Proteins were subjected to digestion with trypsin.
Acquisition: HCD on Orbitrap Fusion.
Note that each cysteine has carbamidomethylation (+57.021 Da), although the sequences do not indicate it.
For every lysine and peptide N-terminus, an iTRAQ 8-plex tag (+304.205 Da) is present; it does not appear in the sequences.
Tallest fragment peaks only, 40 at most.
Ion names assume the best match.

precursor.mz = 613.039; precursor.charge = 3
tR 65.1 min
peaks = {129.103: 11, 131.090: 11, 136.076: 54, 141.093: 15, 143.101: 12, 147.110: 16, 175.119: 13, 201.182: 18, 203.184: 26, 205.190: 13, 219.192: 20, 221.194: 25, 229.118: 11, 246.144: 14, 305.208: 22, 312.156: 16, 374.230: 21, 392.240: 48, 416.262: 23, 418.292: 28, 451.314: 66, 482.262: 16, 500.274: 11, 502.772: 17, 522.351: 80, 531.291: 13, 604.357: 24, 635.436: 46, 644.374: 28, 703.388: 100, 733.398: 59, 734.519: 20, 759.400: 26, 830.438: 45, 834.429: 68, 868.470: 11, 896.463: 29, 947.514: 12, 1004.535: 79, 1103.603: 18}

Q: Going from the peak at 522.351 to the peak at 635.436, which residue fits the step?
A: The difference is 113.085, which corresponds to leucine or isoleucine (L/I), residue mass 113.084.

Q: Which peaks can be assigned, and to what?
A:
703.388  b4
522.351  y2
1004.535  b7
834.429  b5
451.314  y1
392.240  b1
635.436  y3
1103.603  b8
312.156  int. PVD
947.514  b6

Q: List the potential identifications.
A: SPVDMLGVVLAK (0.99)

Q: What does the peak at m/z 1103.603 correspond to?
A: m/z 1103.603 is labelled b8, which refers to the first 8 residues (SPVDMLGV), charge 1+.

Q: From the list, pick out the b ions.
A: b1, b4, b5, b6, b7 and b8.